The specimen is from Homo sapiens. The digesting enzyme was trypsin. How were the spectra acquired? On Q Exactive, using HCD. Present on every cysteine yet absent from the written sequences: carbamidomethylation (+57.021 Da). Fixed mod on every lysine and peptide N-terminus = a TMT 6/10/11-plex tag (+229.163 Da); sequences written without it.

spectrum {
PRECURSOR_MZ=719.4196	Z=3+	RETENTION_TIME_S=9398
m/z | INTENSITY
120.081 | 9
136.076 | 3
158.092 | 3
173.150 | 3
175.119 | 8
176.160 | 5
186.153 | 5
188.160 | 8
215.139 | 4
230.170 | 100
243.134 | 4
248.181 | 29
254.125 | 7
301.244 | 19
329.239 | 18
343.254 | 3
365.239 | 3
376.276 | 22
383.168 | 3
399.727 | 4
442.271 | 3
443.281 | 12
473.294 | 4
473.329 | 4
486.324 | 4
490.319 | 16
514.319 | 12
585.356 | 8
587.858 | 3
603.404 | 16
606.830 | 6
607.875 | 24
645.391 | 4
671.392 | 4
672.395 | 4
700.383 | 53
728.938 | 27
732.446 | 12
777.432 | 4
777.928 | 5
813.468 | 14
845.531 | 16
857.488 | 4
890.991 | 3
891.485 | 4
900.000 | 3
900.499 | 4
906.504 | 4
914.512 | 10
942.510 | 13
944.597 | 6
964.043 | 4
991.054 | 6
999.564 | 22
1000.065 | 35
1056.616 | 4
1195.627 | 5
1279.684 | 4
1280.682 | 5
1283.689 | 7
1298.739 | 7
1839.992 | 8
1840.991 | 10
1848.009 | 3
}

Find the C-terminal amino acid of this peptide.
Lysine, symbol K.

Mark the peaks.
376.28 (y1); 490.32 (y2); 603.40 (y3); 732.45 (y4); 845.53 (y5); 944.60 (y6); 607.88 (y8++); 672.40 (y9++); 728.94 (y10++); 857.49 (y13++); 914.51 (y14++); 329.24 (b1); 443.28 (b2); 514.32 (b3); 585.36 (b4); 700.38 (b5); 813.47 (b6); 942.51 (b7); 606.83 (b9++); 777.43 (b12++); 890.99 (b14++); 473.29 (y2-NH3); 1195.63 (b9-NH3); 301.24 (a1); 486.32 (a3); 215.14 (internal-IE-CO); 243.13 (internal-IE); 230.17 (whole tag); 777.93 (b12++ isotope); 891.49 (b14++ isotope)

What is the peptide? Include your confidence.
VNAADIENRVLELNK
Posterior probability: 0.99

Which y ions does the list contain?
y1, y2, y3, y4, y5, y6, y8, y9, y10, y13 and y14.

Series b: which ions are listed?
b1, b2, b3, b4, b5, b6, b7, b9, b12 and b14.